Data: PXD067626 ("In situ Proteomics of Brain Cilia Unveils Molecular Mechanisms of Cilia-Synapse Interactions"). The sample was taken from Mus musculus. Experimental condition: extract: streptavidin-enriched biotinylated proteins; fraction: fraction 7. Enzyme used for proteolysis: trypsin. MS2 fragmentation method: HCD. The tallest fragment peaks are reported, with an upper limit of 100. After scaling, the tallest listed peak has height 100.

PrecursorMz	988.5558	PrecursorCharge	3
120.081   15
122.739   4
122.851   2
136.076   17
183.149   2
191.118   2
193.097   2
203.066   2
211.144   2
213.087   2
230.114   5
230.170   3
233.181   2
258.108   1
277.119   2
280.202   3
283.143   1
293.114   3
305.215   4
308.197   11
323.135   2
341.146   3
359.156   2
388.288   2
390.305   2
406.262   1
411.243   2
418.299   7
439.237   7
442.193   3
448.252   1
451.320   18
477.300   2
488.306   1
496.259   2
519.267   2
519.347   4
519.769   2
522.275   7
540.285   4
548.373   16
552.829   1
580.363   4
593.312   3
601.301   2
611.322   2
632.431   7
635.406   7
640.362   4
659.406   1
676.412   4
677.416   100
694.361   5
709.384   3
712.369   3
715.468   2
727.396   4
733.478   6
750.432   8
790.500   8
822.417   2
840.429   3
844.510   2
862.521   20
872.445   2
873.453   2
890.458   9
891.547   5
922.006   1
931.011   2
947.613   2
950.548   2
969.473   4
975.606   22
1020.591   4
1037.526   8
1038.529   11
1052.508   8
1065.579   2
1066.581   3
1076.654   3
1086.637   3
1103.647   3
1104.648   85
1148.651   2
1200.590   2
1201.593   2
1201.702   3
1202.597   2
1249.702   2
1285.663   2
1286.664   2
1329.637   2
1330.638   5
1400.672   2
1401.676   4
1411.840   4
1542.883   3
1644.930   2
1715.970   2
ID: (tmtpro)-ITLTEIEPPLMTATQETIPEK(tmtpro) (confident, 99%)
Formula: C120[13C]14H225N25[15N]4O42S | Theoretical neutral mass: 2962.6434 Da | Share of listed intensity explained: 61% | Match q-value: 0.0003 | Order not shown by the fragments: P9-L10, T12-A13
Annotation: internal PL-CO (183.149); internal PL (211.144); internal TQ (230.114); internal QE (258.108); tag ion (305.215); internal PPL (308.197); internal TQE-H2O (341.146); internal TQE (359.156); a1 (390.305); b1 (418.299); internal PPLM (439.237); y1 (451.320); b2 (519.347); internal PPLMT (540.285); y2 (580.363); internal PPLMTA (611.322); b3 (632.431); y3-H2O (659.406); y3 (677.416); b4-H2O (715.468); b4 (733.478); y4 (790.500); b5-H2O (844.510); b5 (862.521); y5 (891.547); a6 (947.613); b6 (975.606); y6 (1020.591); a7 (1076.654); b7-H2O (1086.637); b7 (1104.648); y7 (1148.651); b8 (1201.702); y8 (1249.702); b10 (1411.840); b11 (1542.883)